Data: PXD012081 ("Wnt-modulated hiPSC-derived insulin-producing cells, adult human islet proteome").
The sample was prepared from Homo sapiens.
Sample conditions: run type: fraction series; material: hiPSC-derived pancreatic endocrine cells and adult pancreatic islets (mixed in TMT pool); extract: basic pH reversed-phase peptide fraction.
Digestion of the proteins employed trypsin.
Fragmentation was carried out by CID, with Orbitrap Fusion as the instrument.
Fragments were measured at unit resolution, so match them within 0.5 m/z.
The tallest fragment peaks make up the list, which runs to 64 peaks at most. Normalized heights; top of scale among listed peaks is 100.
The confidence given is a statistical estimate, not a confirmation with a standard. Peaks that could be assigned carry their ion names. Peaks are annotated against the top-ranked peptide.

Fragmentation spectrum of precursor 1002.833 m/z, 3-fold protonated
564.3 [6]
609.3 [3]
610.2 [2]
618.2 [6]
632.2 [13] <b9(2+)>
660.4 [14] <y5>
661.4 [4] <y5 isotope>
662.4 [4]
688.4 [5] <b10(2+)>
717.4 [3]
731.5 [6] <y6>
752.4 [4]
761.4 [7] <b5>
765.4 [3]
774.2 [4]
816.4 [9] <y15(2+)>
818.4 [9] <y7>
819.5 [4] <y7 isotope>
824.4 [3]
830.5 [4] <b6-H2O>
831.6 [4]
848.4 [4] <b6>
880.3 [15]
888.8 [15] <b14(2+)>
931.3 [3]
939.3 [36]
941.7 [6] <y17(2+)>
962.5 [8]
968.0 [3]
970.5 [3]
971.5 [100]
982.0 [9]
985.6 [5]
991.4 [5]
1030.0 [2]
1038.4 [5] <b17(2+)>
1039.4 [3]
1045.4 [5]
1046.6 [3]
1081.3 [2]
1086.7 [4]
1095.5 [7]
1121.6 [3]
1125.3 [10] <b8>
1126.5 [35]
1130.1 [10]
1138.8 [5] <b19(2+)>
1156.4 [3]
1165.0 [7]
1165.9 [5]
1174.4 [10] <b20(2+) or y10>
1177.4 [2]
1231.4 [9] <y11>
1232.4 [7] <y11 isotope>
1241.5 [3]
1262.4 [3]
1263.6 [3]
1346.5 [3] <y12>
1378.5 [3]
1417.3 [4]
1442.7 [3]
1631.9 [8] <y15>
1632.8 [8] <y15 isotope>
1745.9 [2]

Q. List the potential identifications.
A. [TMT6plex]-TMSIVSYNHLGNNDGENLSAPLQFR (prob. 0.99)

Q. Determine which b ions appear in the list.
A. b5, b6, b8, b9, b10, b14, b17 and b19.

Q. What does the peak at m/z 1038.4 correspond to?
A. The peak at m/z 1038.4 belongs to b17(2+), i.e. the first 17 residues (TMSIVSYNHLGNNDGEN), charge 2+.